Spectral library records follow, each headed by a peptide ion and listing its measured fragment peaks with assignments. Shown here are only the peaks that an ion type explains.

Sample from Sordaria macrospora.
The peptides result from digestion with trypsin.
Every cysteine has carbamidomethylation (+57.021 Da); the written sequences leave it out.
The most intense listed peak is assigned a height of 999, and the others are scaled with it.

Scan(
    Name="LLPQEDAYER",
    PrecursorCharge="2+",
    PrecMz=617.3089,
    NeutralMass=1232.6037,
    moz=[102.0554, 158.0924, 175.1191, 199.1803, 226.1186, 227.1755, 355.1608, 446.6917, 467.2280, 495.7121, 504.2253, 538.2605, 653.2917, 782.3323, 893.3650, 910.3881, 1007.4434],
    h=[68, 81, 680, 321, 235, 144, 61, 67, 48, 251, 999, 179, 154, 521, 77, 318, 523],
    ion=["immonium E", "y_1-17", "y_1", "a_2", "internal PQ", "b_2", "internal PQE", "y_7-18^2", "y_3", "y_8-17^2", "y_8^2", "y_4", "y_5", "y_6", "y_7-17", "y_7", "y_8"]
)
Reliability: 99%